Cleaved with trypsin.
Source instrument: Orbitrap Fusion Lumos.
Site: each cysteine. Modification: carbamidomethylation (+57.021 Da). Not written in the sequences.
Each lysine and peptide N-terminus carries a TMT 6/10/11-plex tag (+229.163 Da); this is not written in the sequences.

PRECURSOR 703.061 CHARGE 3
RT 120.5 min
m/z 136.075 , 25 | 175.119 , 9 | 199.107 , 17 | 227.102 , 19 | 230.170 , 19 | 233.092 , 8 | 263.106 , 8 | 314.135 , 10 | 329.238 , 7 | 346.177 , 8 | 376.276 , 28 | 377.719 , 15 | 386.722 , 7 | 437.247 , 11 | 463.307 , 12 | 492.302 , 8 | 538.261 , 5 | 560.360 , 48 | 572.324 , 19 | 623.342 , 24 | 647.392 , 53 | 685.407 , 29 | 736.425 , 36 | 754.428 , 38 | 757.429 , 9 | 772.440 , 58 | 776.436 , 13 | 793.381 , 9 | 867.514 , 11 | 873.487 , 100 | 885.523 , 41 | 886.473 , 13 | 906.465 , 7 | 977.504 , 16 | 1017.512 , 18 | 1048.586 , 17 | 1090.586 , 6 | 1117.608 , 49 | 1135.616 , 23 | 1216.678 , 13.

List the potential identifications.
#1 VNELSLYSVPESPSK - secure

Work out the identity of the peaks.
136.075 imm. Y; 199.107 PE-CO internal; 227.102 PE internal; 230.170 whole tag; 314.135 PES internal; 329.238 b1; 376.276 y1; 437.247 y6++; 463.307 y2; 560.360 y3; 572.324 b3; 647.392 y4; 685.407 b4; 754.428 b5-H2O; 772.440 b5; 776.436 y5; 867.514 b6-H2O; 873.487 y6; 885.523 b6; 1048.586 b7; 1117.608 b8-H2O; 1135.616 b8; 1216.678 b9-H2O